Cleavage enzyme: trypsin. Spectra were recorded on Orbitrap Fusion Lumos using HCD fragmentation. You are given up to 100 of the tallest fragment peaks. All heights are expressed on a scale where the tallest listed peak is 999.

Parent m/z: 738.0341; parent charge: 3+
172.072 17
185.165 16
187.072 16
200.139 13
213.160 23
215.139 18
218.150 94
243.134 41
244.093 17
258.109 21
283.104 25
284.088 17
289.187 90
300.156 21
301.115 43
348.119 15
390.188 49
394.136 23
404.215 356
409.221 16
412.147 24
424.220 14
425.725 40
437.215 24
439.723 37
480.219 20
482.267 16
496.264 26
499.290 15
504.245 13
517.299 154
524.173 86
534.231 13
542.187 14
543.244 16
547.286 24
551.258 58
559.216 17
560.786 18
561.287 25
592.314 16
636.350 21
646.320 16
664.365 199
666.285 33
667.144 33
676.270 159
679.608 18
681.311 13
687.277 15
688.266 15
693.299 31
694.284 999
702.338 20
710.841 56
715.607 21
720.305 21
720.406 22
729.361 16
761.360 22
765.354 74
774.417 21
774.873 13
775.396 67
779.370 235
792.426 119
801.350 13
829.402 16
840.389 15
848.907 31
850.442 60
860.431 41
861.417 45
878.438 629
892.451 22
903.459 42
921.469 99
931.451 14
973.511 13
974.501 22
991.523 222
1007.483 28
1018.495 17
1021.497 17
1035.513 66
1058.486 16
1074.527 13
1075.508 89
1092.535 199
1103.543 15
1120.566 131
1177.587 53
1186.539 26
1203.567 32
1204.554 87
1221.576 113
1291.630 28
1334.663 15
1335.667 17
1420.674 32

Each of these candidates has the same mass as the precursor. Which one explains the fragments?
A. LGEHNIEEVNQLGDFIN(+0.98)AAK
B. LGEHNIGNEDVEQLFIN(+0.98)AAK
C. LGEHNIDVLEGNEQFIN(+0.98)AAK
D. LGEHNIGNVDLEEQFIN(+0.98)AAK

Best fit: C
Matched b and y ion counts: 10 for A, 10 for B, 29 for C and 16 for D.

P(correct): 98%
Annotation: 172.072 GN internal; 185.165 VL-28 internal; 187.072 GE internal; 200.139 y2-18; 213.160 VL internal; 215.139 LE-28 internal; 218.150 y2; 243.134 LE internal; 244.093 NE internal; 258.109 EQ internal; 283.104 EGN-18 internal; 289.187 y3; 300.156 b3; 301.115 EGN internal; 390.188 b7^2+; 404.215 y4; 409.221 a4; 437.215 b4; 439.723 b8^2+; 480.219 HNID internal; 496.264 b9^2+; 504.245 QFIN(+0.98) internal; 517.299 y5; 534.231 b5-17; 551.258 b5; 560.786 b10^2+; 561.287 b10^2+ isotope; 646.320 b12^2+; 664.365 y6; 710.841 b13^2+; 761.360 b7-18; 774.873 b14^2+; 775.396 y7-17; 779.370 b7; 792.426 y7; 850.442 a8; 860.431 b8-18; 861.417 b8-17; 878.438 b8; 903.459 y8-18; 921.469 y8; 973.511 b9-18; 974.501 b9-17; 991.523 b9; 1018.495 y9-17; 1021.497 y18^2+; 1035.513 y9; 1074.527 y10-18; 1075.508 y10-17; 1092.535 y10; 1103.543 b10-17; 1120.566 b10; 1177.587 b11; 1203.567 y11-18; 1204.554 y11-17; 1221.576 y11; 1291.630 b12; 1334.663 y12; 1335.667 y12 isotope; 1420.674 b13